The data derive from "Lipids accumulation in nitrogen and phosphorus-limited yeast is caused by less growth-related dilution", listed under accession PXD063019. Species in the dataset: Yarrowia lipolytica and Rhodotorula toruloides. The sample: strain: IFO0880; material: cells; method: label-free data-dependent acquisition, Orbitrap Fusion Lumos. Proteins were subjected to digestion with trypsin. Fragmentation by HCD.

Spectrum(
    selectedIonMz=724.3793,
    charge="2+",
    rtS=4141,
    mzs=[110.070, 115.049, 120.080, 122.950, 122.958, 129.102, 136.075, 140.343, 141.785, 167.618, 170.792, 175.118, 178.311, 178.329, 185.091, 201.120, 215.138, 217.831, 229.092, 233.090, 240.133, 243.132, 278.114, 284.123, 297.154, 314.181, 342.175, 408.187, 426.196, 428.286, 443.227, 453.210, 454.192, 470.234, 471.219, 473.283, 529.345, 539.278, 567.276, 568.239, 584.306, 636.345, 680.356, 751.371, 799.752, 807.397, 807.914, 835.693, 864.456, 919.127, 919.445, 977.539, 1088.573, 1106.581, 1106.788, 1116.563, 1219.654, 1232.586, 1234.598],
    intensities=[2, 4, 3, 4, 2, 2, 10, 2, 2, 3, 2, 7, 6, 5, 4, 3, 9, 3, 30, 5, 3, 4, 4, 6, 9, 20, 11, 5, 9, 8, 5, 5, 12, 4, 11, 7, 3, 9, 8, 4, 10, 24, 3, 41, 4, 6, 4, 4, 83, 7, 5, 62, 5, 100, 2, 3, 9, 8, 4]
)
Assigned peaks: {"y1+": 175.118, "y4+": 473.283, "y5+": 636.345, "y6+": 751.371, "y7+": 864.456, "y8+": 977.539, "y9+": 1106.581, "y10+": 1219.654, "b2+": 115.049, "b3+": 229.092, "b4+": 342.175, "b5+": 471.219, "b6+": 584.306, "y9-H2O+": 1088.573, "b5-H2O+": 453.210, "b5-NH3+": 454.192, "b6-NH3+": 567.276, "b7-NH3+": 680.356, "a4+": 314.181, "a5+": 443.227, "IE-CO internal": 215.138, "IE internal": 243.132, "YN internal": 278.114, "imm. Y": 136.075}
Suggested sequence: GGNIEILDYNLAR
How sure: confident, 99%
Competing matches: -
Mods: none
Molecular formula: C63H102N18O21
Calculated monoisotopic mass: 1446.7467 Da